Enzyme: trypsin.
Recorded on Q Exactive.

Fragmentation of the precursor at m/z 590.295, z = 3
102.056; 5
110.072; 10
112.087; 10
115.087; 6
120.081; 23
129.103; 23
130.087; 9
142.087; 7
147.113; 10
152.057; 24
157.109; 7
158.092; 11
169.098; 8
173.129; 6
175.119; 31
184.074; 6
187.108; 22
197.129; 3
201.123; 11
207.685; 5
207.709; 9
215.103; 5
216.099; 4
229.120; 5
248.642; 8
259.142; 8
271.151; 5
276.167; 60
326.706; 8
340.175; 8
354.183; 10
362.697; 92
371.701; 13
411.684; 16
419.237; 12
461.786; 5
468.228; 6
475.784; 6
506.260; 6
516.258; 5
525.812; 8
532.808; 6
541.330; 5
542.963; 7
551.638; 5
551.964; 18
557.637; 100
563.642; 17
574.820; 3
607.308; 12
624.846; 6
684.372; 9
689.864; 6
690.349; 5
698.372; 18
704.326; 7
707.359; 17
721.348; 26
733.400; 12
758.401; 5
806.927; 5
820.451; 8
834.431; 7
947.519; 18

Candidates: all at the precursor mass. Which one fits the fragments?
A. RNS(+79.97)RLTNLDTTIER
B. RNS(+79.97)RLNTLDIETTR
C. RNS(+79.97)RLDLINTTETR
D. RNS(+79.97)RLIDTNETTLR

C fits best.

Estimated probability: 99%
Annotation: 102.056 (Imm-E); 112.087 (Imm-R-17); 157.109 (y1-18); 158.092 (y1-17); 175.119 (y1); 201.123 (internal LD-28); 216.099 (internal NT); 229.120 (internal LD); 248.642 (b4-98(2+)); 259.142 (y2-17); 271.151 (b2); 276.167 (y2); 340.175 (b3-98); 362.697 (b6-98(2+)); 411.684 (b6(2+)); 419.237 (b7-98(2+)); 468.228 (b7(2+)); 475.784 (b8-98(2+)); 506.260 (y4); 516.258 (b8-17(2+)); 532.808 (b9-98(2+)); 557.637 (precursor-98(3+)); 607.308 (y5); 698.372 (b12-98(2+)); 704.326 (y6-17); 721.348 (y6); 834.431 (y7); 947.519 (y8)